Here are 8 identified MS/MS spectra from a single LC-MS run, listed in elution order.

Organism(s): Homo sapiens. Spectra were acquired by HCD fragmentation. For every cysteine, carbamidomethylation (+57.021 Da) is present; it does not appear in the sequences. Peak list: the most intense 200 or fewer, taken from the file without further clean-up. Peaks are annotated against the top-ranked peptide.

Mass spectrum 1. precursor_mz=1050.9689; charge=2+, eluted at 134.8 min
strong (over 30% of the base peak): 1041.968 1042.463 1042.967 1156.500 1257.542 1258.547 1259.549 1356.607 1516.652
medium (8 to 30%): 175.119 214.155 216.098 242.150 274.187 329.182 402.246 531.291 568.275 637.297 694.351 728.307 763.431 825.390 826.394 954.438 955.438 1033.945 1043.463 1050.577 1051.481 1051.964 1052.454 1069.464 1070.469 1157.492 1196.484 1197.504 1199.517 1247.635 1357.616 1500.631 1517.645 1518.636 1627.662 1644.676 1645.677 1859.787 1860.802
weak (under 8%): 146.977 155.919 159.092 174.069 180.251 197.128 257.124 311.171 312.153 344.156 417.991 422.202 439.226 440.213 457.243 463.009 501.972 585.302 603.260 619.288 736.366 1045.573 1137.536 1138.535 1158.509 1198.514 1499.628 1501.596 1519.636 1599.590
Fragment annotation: [(175.119, "y_1 +R"), (274.187, "y_2 +V"), (402.246, "y_3 +Q"), (531.291, "y_4 +E"), (694.351, "y_5 +Y"), (825.390, "y_6 +M"), (954.438, "y_7 +E"), (1069.464, "y_8 +D"), (1156.500, "y_9 +S"), (1257.542, "y_10 +T"), (1356.607, "y_11 +V"), (1516.652, "y_12 +C"), (1859.787, "y_15 +SQQ"), (242.150, "b_2 +QL"), (329.182, "b_3 +S"), (457.243, "b_4 +Q"), (585.302, "b_5 +Q"), (1499.628, "y_12-NH3"), (1627.662, "y_13-NH3"), (311.171, "b_3-H2O"), (312.153, "b_3-NH3"), (439.226, "b_4-H2O"), (440.213, "b_4-NH3"), (568.275, "b_5-NH3"), (728.307, "b_6-NH3"), (214.155, "a_2"), (1041.968, "precursor-H2O++"), (1042.463, "precursor-NH3++"), (216.098, "int SQ"), (257.124, "int QQ"), (344.156, "int SQQ"), (826.394, "y_6 isotope"), (955.438, "y_7 isotope"), (1042.967, "precursor-NH3++ isotope"), (1043.463, "precursor-NH3++ 2nd isotope"), (1070.469, "y_8 isotope"), (1258.547, "y_10 isotope"), (1259.549, "y_10 2nd isotope"), (1357.616, "y_11 isotope"), (1500.631, "y_12-NH3 isotope"), (1517.645, "y_12 isotope"), (1518.636, "y_12 2nd isotope"), (1519.636, "y_12 3rd isotope")]
First choice: QLSQQCVTSDEMYEQVR - almost certain, 99%
Chemical formula: C85H137N25O33S2 | Mass error: -0.9 ppm | Observed mass: 2099.923 Da

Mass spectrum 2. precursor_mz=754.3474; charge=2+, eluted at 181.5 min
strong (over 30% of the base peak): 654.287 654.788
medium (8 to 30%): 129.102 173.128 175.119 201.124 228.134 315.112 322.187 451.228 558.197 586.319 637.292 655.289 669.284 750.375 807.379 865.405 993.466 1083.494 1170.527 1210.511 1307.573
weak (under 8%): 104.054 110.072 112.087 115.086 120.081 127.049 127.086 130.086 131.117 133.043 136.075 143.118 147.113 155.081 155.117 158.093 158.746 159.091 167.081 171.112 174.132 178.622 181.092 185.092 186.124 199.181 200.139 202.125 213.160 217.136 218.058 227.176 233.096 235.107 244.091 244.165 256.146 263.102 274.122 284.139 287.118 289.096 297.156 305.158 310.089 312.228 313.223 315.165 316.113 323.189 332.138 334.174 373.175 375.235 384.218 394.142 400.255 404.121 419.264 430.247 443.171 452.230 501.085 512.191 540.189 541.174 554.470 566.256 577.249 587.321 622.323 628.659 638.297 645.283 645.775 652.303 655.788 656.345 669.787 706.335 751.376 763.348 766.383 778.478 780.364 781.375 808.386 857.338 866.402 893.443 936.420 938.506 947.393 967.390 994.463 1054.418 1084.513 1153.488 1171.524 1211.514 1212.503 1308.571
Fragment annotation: [(175.119, "y_1 +R"), (322.187, "y_2 +F"), (451.228, "y_3 +E"), (566.256, "y_4 +D"), (637.292, "y_5 +A"), (750.375, "y_6 +I"), (865.405, "y_7 +D"), (993.466, "y_8 +Q"), (1153.488, "y_9 +C"), (577.249, "y_9++"), (1210.511, "y_10 +G"), (1307.573, "y_11 +P"), (654.287, "y_11++"), (201.124, "b_2 +SL"), (158.093, "y_1-NH3"), (305.158, "y_2-NH3"), (645.283, "y_11-H2O++"), (645.775, "y_11-NH3++"), (173.128, "a_2"), (127.086, "int PG-CO"), (155.081, "int PG"), (218.058, "int GC"), (244.091, "int QD"), (289.096, "int CQ"), (315.112, "int PGC"), (316.113, "int ADE"), (404.121, "int CQD"), (443.171, "int PGCQ"), (558.197, "int PGCQD"), (112.087, "immonium R-NH3"), (120.081, "immonium F"), (133.043, "immonium C(cam)"), (174.132, "a_2 isotope"), (202.125, "b_2 isotope"), (323.189, "y_2 isotope"), (452.230, "y_3 isotope"), (638.297, "y_5 isotope"), (654.788, "y_11++ isotope"), (655.289, "y_11++ 2nd isotope"), (655.788, "y_11++ 3rd isotope"), (751.376, "y_6 isotope"), (866.402, "y_7 isotope"), (994.463, "y_8 isotope"), (1211.514, "y_10 isotope"), (1308.571, "y_11 isotope")]
First choice: SLPGCQDIADEFR - almost certain, 99%
Chemical formula: C63H98N18O23S | Mass error: +2.0 ppm | Observed mass: 1506.680 Da

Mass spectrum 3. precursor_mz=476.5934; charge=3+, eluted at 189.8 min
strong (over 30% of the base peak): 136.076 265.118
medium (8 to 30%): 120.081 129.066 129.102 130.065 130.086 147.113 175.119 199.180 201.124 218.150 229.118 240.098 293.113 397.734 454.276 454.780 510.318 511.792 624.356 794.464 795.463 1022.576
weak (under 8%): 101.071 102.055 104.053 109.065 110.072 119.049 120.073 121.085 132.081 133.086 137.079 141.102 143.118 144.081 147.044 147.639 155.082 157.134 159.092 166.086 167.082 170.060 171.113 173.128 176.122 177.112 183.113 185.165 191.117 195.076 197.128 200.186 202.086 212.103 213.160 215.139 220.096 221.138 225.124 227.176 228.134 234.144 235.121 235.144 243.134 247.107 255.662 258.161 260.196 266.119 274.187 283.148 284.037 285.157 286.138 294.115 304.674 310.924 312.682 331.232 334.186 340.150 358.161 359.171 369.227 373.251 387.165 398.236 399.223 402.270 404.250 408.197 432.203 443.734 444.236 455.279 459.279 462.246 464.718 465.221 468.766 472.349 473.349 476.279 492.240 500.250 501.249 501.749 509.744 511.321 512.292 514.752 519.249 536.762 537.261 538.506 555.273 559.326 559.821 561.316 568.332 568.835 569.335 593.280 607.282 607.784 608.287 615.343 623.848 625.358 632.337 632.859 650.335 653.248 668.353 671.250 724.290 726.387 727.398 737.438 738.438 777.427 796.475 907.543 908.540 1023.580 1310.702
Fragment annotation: [(175.119, "y_1 +R"), (274.187, "y_2 +V"), (373.251, "y_3 +V"), (510.318, "y_4 +H"), (255.662, "y_4++"), (624.356, "y_5 +N"), (312.682, "y_5++"), (737.438, "y_6 +L"), (369.227, "y_6++"), (794.464, "y_7 +G"), (397.734, "y_7++"), (907.543, "y_8 +L"), (454.276, "y_8++"), (1022.576, "y_9 +D"), (511.792, "y_9++"), (568.332, "y_10++ +L"), (632.859, "y_11++ +E"), (293.113, "b_2 +YE"), (777.427, "y_7-NH3"), (559.326, "y_10-H2O++"), (559.821, "y_10-NH3++"), (623.848, "y_11-H2O++"), (519.249, "b_9-H2O++"), (265.118, "a_2"), (143.118, "int LG-CO"), (171.113, "int LG"), (201.124, "int LD-CO"), (215.139, "int EL-CO"), (225.124, "int EL-H2O"), (228.134, "int LN"), (229.118, "int LD"), (243.134, "int EL"), (285.157, "int GLN"), (286.138, "int DLG"), (340.150, "int ELD-H2O"), (358.161, "int ELD"), (398.236, "int LGLN"), (399.223, "int LDLG"), (102.055, "immonium E"), (110.072, "immonium H"), (136.076, "immonium Y"), (137.079, "immonium Y isotope"), (176.122, "y_1 isotope"), (266.119, "a_2 isotope"), (294.115, "b_2 isotope"), (454.780, "y_8++ isotope"), (455.279, "y_8++ 2nd isotope"), (511.321, "y_4 isotope"), (512.292, "y_9++ isotope"), (568.835, "y_10++ isotope"), (569.335, "y_10++ 2nd isotope"), (625.358, "y_5 isotope"), (738.438, "y_6 isotope"), (795.463, "y_7 isotope"), (908.540, "y_8 isotope"), (1023.580, "y_9 isotope")]
First choice: YELDLGLNHVVR - almost certain, 99%
Chemical formula: C64H102N18O19 | Mass error: +1.1 ppm | Observed mass: 1426.758 Da

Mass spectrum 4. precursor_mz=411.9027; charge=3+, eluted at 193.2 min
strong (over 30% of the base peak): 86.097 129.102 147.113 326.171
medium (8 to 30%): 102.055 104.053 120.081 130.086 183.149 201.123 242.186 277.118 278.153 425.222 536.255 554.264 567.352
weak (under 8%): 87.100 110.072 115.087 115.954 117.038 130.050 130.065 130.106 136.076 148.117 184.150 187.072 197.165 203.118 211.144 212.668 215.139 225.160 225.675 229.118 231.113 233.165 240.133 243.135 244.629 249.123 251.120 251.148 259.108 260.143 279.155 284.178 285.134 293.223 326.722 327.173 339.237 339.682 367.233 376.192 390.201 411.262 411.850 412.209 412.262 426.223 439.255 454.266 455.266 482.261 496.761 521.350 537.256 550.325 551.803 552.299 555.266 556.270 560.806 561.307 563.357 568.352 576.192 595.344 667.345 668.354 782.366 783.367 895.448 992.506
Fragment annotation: [(147.113, "y_1 +K"), (278.153, "y_2 +M"), (425.222, "y_3 +F"), (554.264, "y_4 +E"), (667.345, "y_5 +I"), (782.366, "y_6 +D"), (895.448, "y_7 +L"), (992.506, "y_8 +P"), (496.761, "y_8++"), (560.806, "y_9++ +K"), (242.186, "b_2 +LK"), (339.237, "b_3 +P"), (567.352, "b_5 +LD"), (284.178, "b_5++"), (129.102, "y_1-H2O"), (130.086, "y_1-NH3"), (260.143, "y_2-H2O"), (536.255, "y_4-H2O"), (551.803, "y_9-H2O++"), (225.160, "b_2-NH3"), (550.325, "b_5-NH3"), (183.149, "int PL-CO"), (201.123, "int LD-CO"), (211.144, "int PL"), (215.139, "int IE-CO"), (229.118, "int LD"), (243.135, "int IE"), (249.123, "int EF-CO"), (259.108, "int EF-H2O"), (277.118, "int EF"), (326.171, "int PLD"), (390.201, "int IEF"), (439.255, "int PLDI"), (454.266, "int KPLD"), (86.097, "immonium L/I"), (102.055, "immonium E"), (104.053, "immonium M"), (120.081, "immonium F"), (87.100, "immonium L/I isotope"), (148.117, "y_1 isotope"), (184.150, "int PL-CO isotope"), (279.155, "y_2 isotope"), (327.173, "int PLD isotope"), (426.223, "y_3 isotope"), (455.266, "int KPLD isotope"), (537.256, "y_4-H2O isotope"), (552.299, "y_9-H2O++ isotope"), (555.266, "y_4 isotope"), (556.270, "y_4 2nd isotope"), (561.307, "y_9++ isotope"), (568.352, "b_5 isotope"), (668.354, "y_5 isotope"), (783.367, "y_6 isotope")]
First choice: LKPLDIEFMK - almost certain, 99%
Chemical formula: C58H96N12O15S | Mass error: +1.9 ppm | Observed mass: 1232.686 Da

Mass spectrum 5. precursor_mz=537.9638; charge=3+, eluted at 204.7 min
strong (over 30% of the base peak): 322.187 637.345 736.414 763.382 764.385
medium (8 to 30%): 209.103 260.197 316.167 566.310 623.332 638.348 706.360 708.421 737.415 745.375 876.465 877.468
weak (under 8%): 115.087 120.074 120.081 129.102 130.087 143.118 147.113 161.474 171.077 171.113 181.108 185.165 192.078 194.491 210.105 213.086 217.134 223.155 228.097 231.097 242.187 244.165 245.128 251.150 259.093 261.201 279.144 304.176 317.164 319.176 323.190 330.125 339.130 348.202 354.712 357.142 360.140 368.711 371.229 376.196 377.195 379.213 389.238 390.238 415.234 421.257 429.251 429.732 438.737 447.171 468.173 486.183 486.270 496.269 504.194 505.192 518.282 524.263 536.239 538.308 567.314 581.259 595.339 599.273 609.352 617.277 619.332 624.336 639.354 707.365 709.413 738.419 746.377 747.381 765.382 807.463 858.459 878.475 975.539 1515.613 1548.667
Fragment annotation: [(147.113, "y_1 +K"), (260.197, "y_2 +L"), (389.238, "y_3 +E"), (518.282, "y_4 +E"), (619.332, "y_5 +T"), (706.360, "y_6 +S"), (763.382, "y_7 +G"), (876.465, "y_8 +I"), (438.737, "y_8++"), (975.539, "y_9 +V"), (209.103, "b_2 +AH"), (322.187, "b_3 +L"), (566.310, "b_5 +PF"), (637.345, "b_6 +A"), (319.176, "b_6++"), (736.414, "b_7 +V"), (368.711, "b_7++"), (129.102, "y_1-H2O"), (130.087, "y_1-NH3"), (242.187, "y_2-H2O"), (371.229, "y_3-H2O"), (745.375, "y_7-H2O"), (858.459, "y_8-H2O"), (429.732, "y_8-H2O++"), (304.176, "b_3-H2O"), (181.108, "a_2"), (609.352, "a_6"), (708.421, "a_7"), (143.118, "int AV-CO"), (171.113, "int AV"), (213.086, "int TE-H2O"), (217.134, "int PF-CO"), (223.155, "int HL-CO"), (231.097, "int TE"), (245.128, "int PF"), (251.150, "int HL"), (259.093, "int EE"), (316.167, "int PFA"), (348.202, "int HLP"), (360.140, "int TEE"), (415.234, "int PFAV"), (429.251, "int LPFA"), (447.171, "int STEE"), (120.081, "immonium F"), (210.105, "b_2 isotope"), (261.201, "y_2 isotope"), (323.190, "b_3 isotope"), (390.238, "y_3 isotope"), (567.314, "b_5 isotope"), (638.348, "b_6 isotope"), (639.354, "b_6 2nd isotope"), (707.365, "y_6 isotope"), (737.415, "b_7 isotope"), (738.419, "b_7 2nd isotope"), (746.377, "y_7-H2O isotope"), (747.381, "y_7-H2O 2nd isotope"), (764.385, "y_7 isotope"), (765.382, "y_7 2nd isotope"), (877.468, "y_8 isotope"), (878.475, "y_8 2nd isotope")]
First choice: AHLPFAVIGSTEELK - almost certain, 99%
Chemical formula: C74H118N18O22 | Mass error: +1.7 ppm | Observed mass: 1610.870 Da

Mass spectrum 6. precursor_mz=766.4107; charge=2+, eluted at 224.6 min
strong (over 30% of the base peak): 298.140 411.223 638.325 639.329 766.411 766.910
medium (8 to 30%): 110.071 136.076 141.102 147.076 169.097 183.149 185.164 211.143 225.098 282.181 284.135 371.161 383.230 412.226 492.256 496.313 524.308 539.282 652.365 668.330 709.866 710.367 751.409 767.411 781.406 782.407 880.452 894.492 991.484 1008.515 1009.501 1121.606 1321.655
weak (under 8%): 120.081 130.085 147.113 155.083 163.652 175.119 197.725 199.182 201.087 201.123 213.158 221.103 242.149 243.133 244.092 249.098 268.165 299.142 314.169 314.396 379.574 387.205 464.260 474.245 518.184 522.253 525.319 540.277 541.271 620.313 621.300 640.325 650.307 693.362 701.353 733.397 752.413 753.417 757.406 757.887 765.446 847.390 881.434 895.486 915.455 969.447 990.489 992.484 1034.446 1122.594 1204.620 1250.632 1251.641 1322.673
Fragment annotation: [(147.076, "y_1 +Q"), (284.135, "y_2 +H"), (541.271, "y_5 +GLS"), (638.325, "y_6 +P"), (751.409, "y_7 +L"), (880.452, "y_8 +E"), (1008.515, "y_9 +Q"), (1121.606, "y_10 +L"), (1250.632, "y_11 +E"), (709.866, "y_13++ +PA"), (211.143, "b_2 +LP"), (282.181, "b_3 +A"), (411.223, "b_4 +E"), (524.308, "b_5 +L"), (652.365, "b_6 +Q"), (781.406, "b_7 +E"), (894.492, "b_8 +L"), (620.313, "y_6-H2O"), (621.300, "y_6-NH3"), (733.397, "y_7-H2O"), (990.489, "y_9-H2O"), (991.484, "y_9-NH3"), (701.353, "y_13-NH3++"), (183.149, "a_2"), (383.230, "a_4"), (496.313, "a_5"), (753.417, "a_7"), (757.406, "precursor-H2O++"), (757.887, "precursor-NH3++"), (766.411, "precursor++"), (141.102, "int PA-CO"), (155.083, "int PG"), (169.097, "int PA"), (201.087, "int AE"), (201.123, "int LS"), (225.098, "int SH"), (242.149, "int LQ"), (243.133, "int EL"), (268.165, "int LPG"), (298.140, "int PAE"), (314.169, "int AEL"), (492.256, "int PGLSH"), (539.282, "int PAELQ"), (110.071, "immonium H"), (299.142, "int PAE isotope"), (412.226, "b_4 isotope"), (639.329, "y_6 isotope"), (710.367, "y_13++ isotope"), (752.413, "y_7 isotope"), (766.910, "precursor++ isotope"), (767.411, "precursor++ 2nd isotope"), (782.407, "b_7 isotope"), (992.484, "y_9-NH3 isotope"), (1251.641, "y_11 isotope")]
First choice: LPAELQELPGLSHQ - almost certain, 99%
Chemical formula: C68H110N18O22 | Mass error: +1.7 ppm | Observed mass: 1530.807 Da

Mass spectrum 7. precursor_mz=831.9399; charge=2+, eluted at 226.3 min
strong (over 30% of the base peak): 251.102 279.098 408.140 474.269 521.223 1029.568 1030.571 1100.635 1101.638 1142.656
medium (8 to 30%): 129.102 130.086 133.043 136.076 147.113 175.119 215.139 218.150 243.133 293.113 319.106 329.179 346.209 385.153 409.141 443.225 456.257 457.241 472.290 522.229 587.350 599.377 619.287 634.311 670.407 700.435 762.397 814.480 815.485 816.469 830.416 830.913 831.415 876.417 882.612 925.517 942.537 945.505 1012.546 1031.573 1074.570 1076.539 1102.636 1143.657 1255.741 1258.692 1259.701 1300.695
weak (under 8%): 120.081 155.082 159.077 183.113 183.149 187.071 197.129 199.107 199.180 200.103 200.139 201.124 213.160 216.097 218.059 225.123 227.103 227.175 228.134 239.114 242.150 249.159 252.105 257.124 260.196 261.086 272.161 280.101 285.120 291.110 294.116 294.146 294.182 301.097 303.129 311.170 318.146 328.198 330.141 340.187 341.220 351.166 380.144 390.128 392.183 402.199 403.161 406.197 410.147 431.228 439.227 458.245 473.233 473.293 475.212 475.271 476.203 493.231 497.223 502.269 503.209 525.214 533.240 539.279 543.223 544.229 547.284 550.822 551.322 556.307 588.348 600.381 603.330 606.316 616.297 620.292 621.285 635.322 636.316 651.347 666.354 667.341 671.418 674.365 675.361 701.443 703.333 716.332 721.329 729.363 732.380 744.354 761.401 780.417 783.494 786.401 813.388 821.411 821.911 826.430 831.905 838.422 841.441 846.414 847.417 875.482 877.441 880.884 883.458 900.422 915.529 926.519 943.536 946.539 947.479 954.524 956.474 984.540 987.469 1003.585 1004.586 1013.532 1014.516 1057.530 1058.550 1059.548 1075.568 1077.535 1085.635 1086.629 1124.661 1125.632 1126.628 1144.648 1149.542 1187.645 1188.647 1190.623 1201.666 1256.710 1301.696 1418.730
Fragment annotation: [(147.113, "y_1 +K"), (218.150, "y_2 +A"), (346.209, "y_3 +Q"), (474.269, "y_4 +Q"), (587.350, "y_5 +I"), (700.435, "y_6 +L"), (814.480, "y_7 +N"), (942.537, "y_8 +Q"), (1029.568, "y_9 +S"), (1142.656, "y_10 +L"), (1255.741, "y_11 +L"), (279.098, "b_2 +DY"), (408.140, "b_3 +E"), (521.223, "b_4 +L"), (634.311, "b_5 +L"), (1076.539, "b_9"), (129.102, "y_1-H2O"), (130.086, "y_1-NH3"), (200.139, "y_2-H2O"), (201.124, "y_2-NH3"), (328.198, "y_3-H2O"), (329.179, "y_3-NH3"), (456.257, "y_4-H2O"), (457.241, "y_4-NH3"), (925.517, "y_8-NH3"), (1012.546, "y_9-NH3"), (1125.632, "y_10-NH3"), (261.086, "b_2-H2O"), (390.128, "b_3-H2O"), (503.209, "b_4-H2O"), (616.297, "b_5-H2O"), (703.333, "b_6-H2O"), (251.102, "a_2"), (380.144, "a_3"), (493.231, "a_4"), (606.316, "a_5"), (199.180, "int LL-CO"), (200.103, "int QA"), (215.139, "int EL-CO"), (216.097, "int SQ"), (225.123, "int EL-H2O"), (227.175, "int LL"), (228.134, "int NL"), (242.150, "int IQ"), (243.133, "int EL"), (257.124, "int QQ"), (293.113, "int YE"), (330.141, "int SQN"), (341.220, "int NLI"), (406.197, "int YEL"), (443.225, "int LSQN"), (136.076, "immonium Y"), (252.105, "a_2 isotope"), (280.101, "b_2 isotope"), (294.116, "int YE isotope"), (409.141, "b_3 isotope"), (410.147, "b_3 2nd isotope"), (458.245, "y_4-NH3 isotope"), (475.271, "y_4 isotope"), (522.229, "b_4 isotope"), (701.443, "y_6 isotope"), (815.485, "y_7 isotope"), (926.519, "y_8-NH3 isotope"), (943.536, "y_8 isotope"), (1030.571, "y_9 isotope"), (1031.573, "y_9 2nd isotope"), (1077.535, "b_9 isotope"), (1126.628, "y_10-NH3 isotope"), (1143.657, "y_10 isotope")]
First choice: DYELLSQNLIQQAK - almost certain, 99%
Chemical formula: C73H119N19O25 | Mass error: +1.7 ppm | Observed mass: 1661.865 Da

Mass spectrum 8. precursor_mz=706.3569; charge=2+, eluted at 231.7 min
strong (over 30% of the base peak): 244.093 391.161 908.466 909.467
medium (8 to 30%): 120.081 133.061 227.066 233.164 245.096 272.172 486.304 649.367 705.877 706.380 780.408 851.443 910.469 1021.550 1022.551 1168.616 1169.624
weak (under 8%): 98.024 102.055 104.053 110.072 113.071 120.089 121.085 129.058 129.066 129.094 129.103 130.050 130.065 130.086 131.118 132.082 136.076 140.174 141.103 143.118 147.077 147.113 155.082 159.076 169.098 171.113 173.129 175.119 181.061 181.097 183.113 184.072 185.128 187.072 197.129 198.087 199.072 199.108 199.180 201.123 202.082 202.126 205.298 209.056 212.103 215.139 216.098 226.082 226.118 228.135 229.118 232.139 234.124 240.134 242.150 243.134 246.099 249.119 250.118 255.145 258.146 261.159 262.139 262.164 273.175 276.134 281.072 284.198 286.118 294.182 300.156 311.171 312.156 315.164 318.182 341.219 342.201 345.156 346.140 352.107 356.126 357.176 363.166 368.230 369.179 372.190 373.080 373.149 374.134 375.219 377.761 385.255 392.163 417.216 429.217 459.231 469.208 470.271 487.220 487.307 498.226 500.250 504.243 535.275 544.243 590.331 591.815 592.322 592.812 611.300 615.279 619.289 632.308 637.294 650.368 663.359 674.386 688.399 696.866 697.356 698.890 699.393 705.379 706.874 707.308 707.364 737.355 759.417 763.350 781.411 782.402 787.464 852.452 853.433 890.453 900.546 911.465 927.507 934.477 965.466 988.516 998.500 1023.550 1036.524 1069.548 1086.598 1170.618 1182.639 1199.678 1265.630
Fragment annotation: [(175.119, "y_1 +R"), (272.172, "y_2 +P"), (385.255, "y_3 +L"), (486.304, "y_4 +T"), (649.367, "y_5 +Y"), (780.408, "y_6 +M"), (851.443, "y_7 +A"), (908.466, "y_8 +G"), (1021.550, "y_9 +L"), (1168.616, "y_10 +F"), (244.093, "b_2 +DQ"), (391.161, "b_3 +F"), (504.243, "b_4 +L"), (632.308, "b_6 +GA"), (763.350, "b_7 +M"), (255.145, "y_2-NH3"), (368.230, "y_3-NH3"), (417.216, "y_7-H2O++"), (890.453, "y_8-H2O"), (226.082, "b_2-H2O"), (227.066, "b_2-NH3"), (373.149, "b_3-H2O"), (374.134, "b_3-NH3"), (487.220, "b_4-NH3"), (544.243, "b_5-NH3"), (615.279, "b_6-NH3"), (216.098, "a_2"), (363.166, "a_3"), (697.356, "precursor-H2O++"), (129.066, "int GA"), (143.118, "int LG-CO"), (171.113, "int LG"), (197.129, "int TL-H2O"), (215.139, "int TL"), (233.164, "int FL-CO"), (242.150, "int LGA"), (261.159, "int FL"), (276.134, "int QF"), (318.182, "int FLG"), (104.053, "immonium M"), (120.081, "immonium F"), (136.076, "immonium Y"), (121.085, "immonium F isotope"), (245.096, "b_2 isotope"), (246.099, "b_2 2nd isotope"), (262.164, "int FL isotope"), (273.175, "y_2 isotope"), (392.163, "b_3 isotope"), (487.307, "y_4 isotope"), (650.368, "y_5 isotope"), (781.411, "y_6 isotope"), (852.452, "y_7 isotope"), (909.467, "y_8 isotope"), (910.469, "y_8 2nd isotope"), (911.465, "y_8 3rd isotope"), (1022.551, "y_9 isotope"), (1023.550, "y_9 2nd isotope"), (1169.624, "y_10 isotope"), (1170.618, "y_10 2nd isotope")]
First choice: DQFLGAMYTLPR - almost certain, 99%
Chemical formula: C64H98N16O18S | Mass error: +1.9 ppm | Observed mass: 1410.699 Da